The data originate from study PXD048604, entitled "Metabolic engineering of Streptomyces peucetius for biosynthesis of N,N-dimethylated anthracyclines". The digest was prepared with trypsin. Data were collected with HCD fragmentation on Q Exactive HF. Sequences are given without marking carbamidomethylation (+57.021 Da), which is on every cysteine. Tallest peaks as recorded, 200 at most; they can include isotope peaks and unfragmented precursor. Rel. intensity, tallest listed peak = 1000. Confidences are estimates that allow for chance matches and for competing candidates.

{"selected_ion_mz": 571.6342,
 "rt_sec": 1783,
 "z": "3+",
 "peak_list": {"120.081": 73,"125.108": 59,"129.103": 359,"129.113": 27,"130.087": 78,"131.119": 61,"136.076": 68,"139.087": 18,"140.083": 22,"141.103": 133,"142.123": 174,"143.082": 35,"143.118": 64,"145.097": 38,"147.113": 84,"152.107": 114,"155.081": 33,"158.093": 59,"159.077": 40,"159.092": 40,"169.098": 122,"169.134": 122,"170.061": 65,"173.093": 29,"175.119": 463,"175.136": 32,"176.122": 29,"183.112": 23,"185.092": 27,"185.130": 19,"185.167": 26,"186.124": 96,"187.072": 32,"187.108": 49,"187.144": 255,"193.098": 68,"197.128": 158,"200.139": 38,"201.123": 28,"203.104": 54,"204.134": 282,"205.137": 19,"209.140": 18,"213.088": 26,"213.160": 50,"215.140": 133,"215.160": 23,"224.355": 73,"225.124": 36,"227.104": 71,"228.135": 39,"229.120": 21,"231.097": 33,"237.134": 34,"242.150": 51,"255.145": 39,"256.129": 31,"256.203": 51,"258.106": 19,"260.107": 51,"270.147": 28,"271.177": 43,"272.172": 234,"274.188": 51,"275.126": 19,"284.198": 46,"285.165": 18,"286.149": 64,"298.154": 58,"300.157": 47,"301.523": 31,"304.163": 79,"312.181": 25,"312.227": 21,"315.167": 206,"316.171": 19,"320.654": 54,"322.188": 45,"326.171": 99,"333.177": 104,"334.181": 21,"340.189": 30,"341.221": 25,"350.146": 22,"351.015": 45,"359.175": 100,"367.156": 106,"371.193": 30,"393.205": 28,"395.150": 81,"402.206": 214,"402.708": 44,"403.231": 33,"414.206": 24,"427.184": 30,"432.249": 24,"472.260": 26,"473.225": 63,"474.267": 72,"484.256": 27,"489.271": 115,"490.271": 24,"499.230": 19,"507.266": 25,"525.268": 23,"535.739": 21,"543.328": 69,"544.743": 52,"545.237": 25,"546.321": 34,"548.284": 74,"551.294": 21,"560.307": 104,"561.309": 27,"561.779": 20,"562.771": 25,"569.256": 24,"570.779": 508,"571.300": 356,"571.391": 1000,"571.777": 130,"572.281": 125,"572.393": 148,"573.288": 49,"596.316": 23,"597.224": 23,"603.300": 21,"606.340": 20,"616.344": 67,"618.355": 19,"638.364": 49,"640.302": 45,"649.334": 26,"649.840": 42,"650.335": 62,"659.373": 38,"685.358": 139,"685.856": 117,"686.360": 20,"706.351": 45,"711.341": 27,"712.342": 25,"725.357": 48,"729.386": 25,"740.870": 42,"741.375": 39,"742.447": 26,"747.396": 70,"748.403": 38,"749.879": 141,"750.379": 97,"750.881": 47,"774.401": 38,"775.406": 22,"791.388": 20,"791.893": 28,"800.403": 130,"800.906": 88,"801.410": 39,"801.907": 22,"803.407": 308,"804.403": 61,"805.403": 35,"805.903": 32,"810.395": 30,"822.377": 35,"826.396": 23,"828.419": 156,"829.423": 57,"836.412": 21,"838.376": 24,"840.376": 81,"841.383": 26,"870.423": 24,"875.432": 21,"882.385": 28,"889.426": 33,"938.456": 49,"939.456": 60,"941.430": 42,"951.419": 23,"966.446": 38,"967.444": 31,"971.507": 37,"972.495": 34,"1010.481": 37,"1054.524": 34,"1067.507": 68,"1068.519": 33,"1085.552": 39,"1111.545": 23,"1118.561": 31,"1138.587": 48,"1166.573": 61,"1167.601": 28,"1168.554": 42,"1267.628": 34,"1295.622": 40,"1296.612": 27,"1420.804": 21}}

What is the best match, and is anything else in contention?
LTEAGRPVDDVAGVEGK
Reliability: 99%

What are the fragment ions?
129.103 [y1-18], 129.113 [immonium R], 130.087 [y1-17], 147.113 [y1], 186.124 [y2-18], 187.108 [y2-17], 187.144 [a2], 197.128 [b2-18], 204.134 [y2], 205.137 [y2 iso1], 215.140 [b2], 228.135 [internal-VAG], 285.165 [internal-AGR], 315.167 [y3-18], 316.171 [y3-18 iso1], 326.171 [b3-18], 333.177 [y3], 334.181 [y3 iso1], 427.184 [internal-PVDD], 432.249 [y4], 489.271 [y5], 490.271 [y5 iso1], 560.307 [y6], 561.309 [y6 iso1], 649.840 [y13(2+)], 659.373 [y7], 685.358 [y14(2+)], 685.856 [y14(2+) iso1], 686.360 [y14(2+) iso2], 740.870 [y15-18(2+)], 741.375 [y15-18(2+) iso1], 749.879 [y15(2+)], 750.379 [y15(2+) iso1], 750.881 [y15(2+) iso2], 774.401 [y8], 775.406 [y8 iso1], 791.893 [y16-17(2+)], 800.403 [y16(2+)], 800.906 [y16(2+) iso1], 801.410 [y16(2+) iso2], 801.907 [y16(2+) iso3], 889.426 [y9], 1054.524 [b10], 1085.552 [y11]

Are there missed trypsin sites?
Zero.

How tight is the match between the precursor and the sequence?
Calculated m/z 571.6320 implies an error of +3.9 ppm.

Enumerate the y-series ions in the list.
y1, y2, y3, y4, y5, y6, y7, y8, y9, y11, y13, y14, y15 and y16.